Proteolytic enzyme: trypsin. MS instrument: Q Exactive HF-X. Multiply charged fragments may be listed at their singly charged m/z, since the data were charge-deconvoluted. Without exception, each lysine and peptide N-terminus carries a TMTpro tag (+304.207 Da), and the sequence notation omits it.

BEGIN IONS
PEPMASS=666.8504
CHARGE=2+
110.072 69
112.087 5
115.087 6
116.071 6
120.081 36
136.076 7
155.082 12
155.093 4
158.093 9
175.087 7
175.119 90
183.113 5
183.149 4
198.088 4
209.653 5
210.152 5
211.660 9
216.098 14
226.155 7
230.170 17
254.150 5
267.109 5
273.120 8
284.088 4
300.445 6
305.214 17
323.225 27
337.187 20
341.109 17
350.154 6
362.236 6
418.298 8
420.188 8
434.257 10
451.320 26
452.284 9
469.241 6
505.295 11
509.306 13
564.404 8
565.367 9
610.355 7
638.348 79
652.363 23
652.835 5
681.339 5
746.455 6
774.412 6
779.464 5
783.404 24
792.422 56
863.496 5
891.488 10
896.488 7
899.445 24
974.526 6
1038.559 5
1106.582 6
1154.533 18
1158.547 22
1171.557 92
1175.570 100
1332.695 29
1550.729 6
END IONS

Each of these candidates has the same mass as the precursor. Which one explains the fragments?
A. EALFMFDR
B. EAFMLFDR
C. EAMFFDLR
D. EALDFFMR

Pick B, EAFMLFDR.

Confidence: secure
Peaks accounted for:
  112.087 imm R-NH3
  120.081 imm F
  158.093 y1-NH3
  175.119 y1
  273.120 y2-NH3
  305.214 tag ion
  350.154 internal AFM
  420.188 y3-NH3
  434.257 b1
  505.295 b2
  652.363 b3
  681.339 y5
  783.404 b4
  896.488 b5
  899.445 y7
  1332.695 parent